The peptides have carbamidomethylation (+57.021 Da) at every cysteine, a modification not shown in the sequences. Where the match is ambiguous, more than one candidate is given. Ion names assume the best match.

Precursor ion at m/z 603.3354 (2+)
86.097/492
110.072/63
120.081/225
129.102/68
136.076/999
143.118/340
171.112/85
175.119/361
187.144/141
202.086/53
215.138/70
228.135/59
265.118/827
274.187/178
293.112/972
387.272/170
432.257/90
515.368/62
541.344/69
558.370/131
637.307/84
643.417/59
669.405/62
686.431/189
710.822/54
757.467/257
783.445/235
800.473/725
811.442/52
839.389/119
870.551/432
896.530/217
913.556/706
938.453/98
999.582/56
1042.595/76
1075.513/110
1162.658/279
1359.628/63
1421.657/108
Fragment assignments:
- 175.119: y1 +R
- 274.187: y2 +V
- 387.272: y3 +L
- 558.370: y4 +K[Carbamyl]
- 686.431: y5 +Q
- 800.473: y6 +N
- 913.556: y7 +I
- 1042.595: y8 +E
- 293.112: b2 +YE
- 541.344: y4-17
- 669.405: y5-17
- 783.445: y6-17
- 896.530: y7-17
- 265.118: a2
- 228.135: internal IN
- 86.097: immonium L/I
- 136.076: immonium Y
Assignment: YEINQK[Carbamyl]LVR
Certainty: very likely
Molecular formula: C53H88N16O16; Calculated mass: 1204.6564 Da; Share of listed intensity explained: 69%; Cleavages seen: 8 of 8; Protein: Histidine--tRNA ligase (hisS, Q9HXJ5); Residues: 252-260; Protein's organism: Pseudomonas aeruginosa

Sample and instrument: Sample source (organism): Pseudomonas aeruginosa BWHPSA046. Sample details: strain: PAO1; material: total cell lysate; extract: streptavidin enrichment of desthiobiotin-clicked proteins. Cleaved with trypsin. The instrument in this experiment was Q Exactive Plus. The software merged each recognised isotope cluster into one peak at charge 1.